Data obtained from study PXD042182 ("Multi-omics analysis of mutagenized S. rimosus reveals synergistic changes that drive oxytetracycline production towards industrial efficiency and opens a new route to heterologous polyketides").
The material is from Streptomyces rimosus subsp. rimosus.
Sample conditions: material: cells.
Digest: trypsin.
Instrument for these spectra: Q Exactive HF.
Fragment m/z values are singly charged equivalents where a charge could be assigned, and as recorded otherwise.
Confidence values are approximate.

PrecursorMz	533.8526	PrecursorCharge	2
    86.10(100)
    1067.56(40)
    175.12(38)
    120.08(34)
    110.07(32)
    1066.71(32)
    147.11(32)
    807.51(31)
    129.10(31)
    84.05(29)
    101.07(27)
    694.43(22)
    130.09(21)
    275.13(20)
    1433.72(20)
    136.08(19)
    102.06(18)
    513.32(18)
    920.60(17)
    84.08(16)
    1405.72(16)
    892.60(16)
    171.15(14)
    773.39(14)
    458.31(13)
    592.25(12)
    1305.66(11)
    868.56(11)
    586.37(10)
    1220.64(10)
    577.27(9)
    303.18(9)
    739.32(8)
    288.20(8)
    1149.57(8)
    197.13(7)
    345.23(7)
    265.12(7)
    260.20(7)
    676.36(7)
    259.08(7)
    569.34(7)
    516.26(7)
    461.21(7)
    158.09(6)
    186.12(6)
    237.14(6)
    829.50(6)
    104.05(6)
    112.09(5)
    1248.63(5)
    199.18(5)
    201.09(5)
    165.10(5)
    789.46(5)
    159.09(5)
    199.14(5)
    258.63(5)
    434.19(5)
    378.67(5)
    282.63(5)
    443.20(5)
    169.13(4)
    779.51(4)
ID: VVLRPELLK, probable
Modified residues: none; Elemental formula: C50H91N13O12; Calculated monoisotopic mass: 1065.6910 Da; Mass error: -0.3 ppm; Bonds covered: 4 of 8; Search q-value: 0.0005; Peptide ends: one end was not made by the enzyme; Residues the ladder does not order: L3-E6
Assignments:
    86.10(100) "Imm-L/I"
    1067.56(40) "?"
    175.12(38) "?"
    120.08(34) "?"
    110.07(32) "?"
    1066.71(32) "p"
    147.11(32) "y1"
    807.51(31) "b7"
    129.10(31) "y1-18"
    84.05(29) "Imm-E-18"
    101.07(27) "?"
    694.43(22) "b6"
    130.09(21) "y1-17"
    275.13(20) "?"
    1433.72(20) "?"
    136.08(19) "?"
    102.06(18) "Imm-E"
    513.32(18) "?"
    920.60(17) "b8"
    84.08(16) "Imm-K-17"
    1405.72(16) "?"
    892.60(16) "a8"
    171.15(14) "a2"
    773.39(14) "?"
    458.31(13) "?"
    592.25(12) "?"
    1305.66(11) "?"
    868.56(11) "y7"
    586.37(10) "?"
    1220.64(10) "?"
    577.27(9) "?"
    303.18(9) "?"
    739.32(8) "?"
    288.20(8) "?"
    1149.57(8) "?"
    197.13(7) "?"
    345.23(7) "?"
    265.12(7) "?"
    260.20(7) "y2"
    676.36(7) "?"
    259.08(7) "?"
    569.34(7) "?"
    516.26(7) "?"
    461.21(7) "?"
    158.09(6) "?"
    186.12(6) "?"
    237.14(6) "?"
    829.50(6) "?"
    104.05(6) "?"
    112.09(5) "Imm-R-17"
    1248.63(5) "?"
    199.18(5) "?"
    201.09(5) "?"
    165.10(5) "?"
    789.46(5) "?"
    159.09(5) "?"
    199.14(5) "b2"
    258.63(5) "?"
    434.19(5) "?"
    378.67(5) "?"
    282.63(5) "?"
    443.20(5) "?"
    169.13(4) "?"
    779.51(4) "?"